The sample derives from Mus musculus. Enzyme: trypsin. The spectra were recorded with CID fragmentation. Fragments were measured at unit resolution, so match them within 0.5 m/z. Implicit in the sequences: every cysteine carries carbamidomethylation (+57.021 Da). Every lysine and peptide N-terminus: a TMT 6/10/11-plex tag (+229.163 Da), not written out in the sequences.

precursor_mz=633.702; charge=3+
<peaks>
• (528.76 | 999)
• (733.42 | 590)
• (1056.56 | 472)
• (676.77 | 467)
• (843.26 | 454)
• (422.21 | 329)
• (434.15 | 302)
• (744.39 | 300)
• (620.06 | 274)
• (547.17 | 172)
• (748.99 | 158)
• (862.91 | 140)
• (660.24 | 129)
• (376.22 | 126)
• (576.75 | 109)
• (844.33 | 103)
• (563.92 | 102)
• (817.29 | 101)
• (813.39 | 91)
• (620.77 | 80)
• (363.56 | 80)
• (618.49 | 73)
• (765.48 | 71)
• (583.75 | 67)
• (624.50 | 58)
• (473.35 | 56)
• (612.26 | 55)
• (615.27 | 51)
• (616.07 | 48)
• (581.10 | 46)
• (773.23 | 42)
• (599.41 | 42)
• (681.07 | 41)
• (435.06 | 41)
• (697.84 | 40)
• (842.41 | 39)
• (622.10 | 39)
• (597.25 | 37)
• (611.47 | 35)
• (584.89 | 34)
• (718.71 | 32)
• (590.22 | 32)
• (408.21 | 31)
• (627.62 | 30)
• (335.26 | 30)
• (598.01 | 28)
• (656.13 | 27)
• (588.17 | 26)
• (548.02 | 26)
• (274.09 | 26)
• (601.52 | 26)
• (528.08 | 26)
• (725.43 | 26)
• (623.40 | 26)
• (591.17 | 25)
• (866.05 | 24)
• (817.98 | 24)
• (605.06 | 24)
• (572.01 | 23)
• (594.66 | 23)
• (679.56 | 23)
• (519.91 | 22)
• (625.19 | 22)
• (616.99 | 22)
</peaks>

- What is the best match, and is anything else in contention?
  1. AVTVSGVPDAIILCVR 99%

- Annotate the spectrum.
  528.76 → y9++
733.42 → b13++
1056.56 → y9
676.77 → b12++
843.26 → b7
434.15 → y3
744.39 → b6
620.06 → b11++
547.17 → y4
862.91 → b15++
660.24 → y5
563.92 → b10++
813.39 → b14++
773.23 → y6
435.06 → y3 iso1
548.02 → y4 iso1

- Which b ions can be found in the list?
  b6, b7, b10, b11, b12, b13, b14 and b15.